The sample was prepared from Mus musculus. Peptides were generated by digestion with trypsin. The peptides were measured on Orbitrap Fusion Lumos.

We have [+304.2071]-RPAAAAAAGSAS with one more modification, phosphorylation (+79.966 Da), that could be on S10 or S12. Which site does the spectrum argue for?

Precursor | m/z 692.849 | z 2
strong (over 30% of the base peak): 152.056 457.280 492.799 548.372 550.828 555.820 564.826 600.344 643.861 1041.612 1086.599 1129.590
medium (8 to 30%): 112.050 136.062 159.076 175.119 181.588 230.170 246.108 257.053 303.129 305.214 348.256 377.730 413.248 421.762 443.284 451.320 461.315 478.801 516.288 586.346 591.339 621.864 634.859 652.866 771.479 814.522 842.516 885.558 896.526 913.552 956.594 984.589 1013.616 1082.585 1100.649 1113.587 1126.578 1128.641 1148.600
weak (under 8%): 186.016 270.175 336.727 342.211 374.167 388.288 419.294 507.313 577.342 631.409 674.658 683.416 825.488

Checked against b10^2 at 564.826, b11^2 at 600.344 and b10 at 1128.641: S12 fits, no fit for S10. The peptide is [+304.2071]-RPAAAAAAGSAS[+79.9663], with the modification on S12.

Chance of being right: 0.90
Could also be: [+304.2071]-RPAAAAAAGS[+79.9663]AS, probability 0.10
Annotated peaks, assuming the first:
  159.076 y2-H3PO4
  186.016 y1
  246.108 y3-H3PO4
  257.053 y2
  303.129 y4-H3PO4
  305.214 whole tag
  374.167 y5-H3PO4
  413.248 b6-NH3^2
  421.762 b6^2
  457.280 b7^2
  461.315 b1
  492.799 b8^2
  555.820 b10-H2O^2
  564.826 b10^2
  591.339 b11-H2O^2
  600.344 b11^2
  643.861 p-H3PO4^2
  683.416 b4-NH3
  771.479 b5
  814.522 a6
  825.488 b6-NH3
  842.516 b6
  885.558 a7
  896.526 b7-NH3
  913.552 b7
  956.594 a8
  984.589 b8
  1013.616 a9
  1041.612 b9
  1100.649 a10
  1128.641 b10